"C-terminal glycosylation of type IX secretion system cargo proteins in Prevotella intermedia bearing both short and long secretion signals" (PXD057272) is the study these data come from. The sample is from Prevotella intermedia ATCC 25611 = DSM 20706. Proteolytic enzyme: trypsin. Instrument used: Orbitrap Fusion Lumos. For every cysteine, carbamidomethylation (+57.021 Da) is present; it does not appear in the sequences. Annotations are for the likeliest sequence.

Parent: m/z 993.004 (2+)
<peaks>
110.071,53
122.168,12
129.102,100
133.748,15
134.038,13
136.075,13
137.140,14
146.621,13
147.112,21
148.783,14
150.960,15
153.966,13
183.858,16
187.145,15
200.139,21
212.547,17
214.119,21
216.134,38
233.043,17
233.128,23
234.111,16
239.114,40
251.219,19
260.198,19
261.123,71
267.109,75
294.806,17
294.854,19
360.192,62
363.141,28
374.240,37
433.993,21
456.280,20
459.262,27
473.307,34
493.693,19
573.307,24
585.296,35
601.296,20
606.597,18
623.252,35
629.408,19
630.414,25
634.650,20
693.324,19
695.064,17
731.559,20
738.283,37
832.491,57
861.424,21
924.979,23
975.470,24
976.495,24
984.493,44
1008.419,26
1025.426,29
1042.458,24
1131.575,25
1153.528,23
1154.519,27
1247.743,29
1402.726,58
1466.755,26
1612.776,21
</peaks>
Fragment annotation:
ion	m/z
y1 +K	147.112
y2 +I	260.198
y3 +N	374.240
y4 +V	473.307
y7 +PYV	832.491
y11	1247.743
b2 +HE	267.109
b5 +NNQ	623.252
b6 +D	738.283
b9 +SSL	1025.426
b10 +K	1153.528
y1-H2O	129.102
y4-NH3	456.280
b3-H2O	363.141
b9-NH3	1008.419
a2	239.114
precursor-NH3 2+	984.493
int PYV	360.192
int PYVV	459.262
int PYVVN	573.307
imm(H)	110.071
imm(Y)	136.075
Putative peptide: HENNQDSSLKPYVVNIK
Estimated probability: 99%
Molecular formula: C86H137N25O29; Calculated monoisotopic mass: 1984.0014 Da; Intensity explained: 47%; Bond coverage: 9 of 16; Residues whose order the peaks leave open: H1-E2, N3-Q5, S7-L9, P11-V13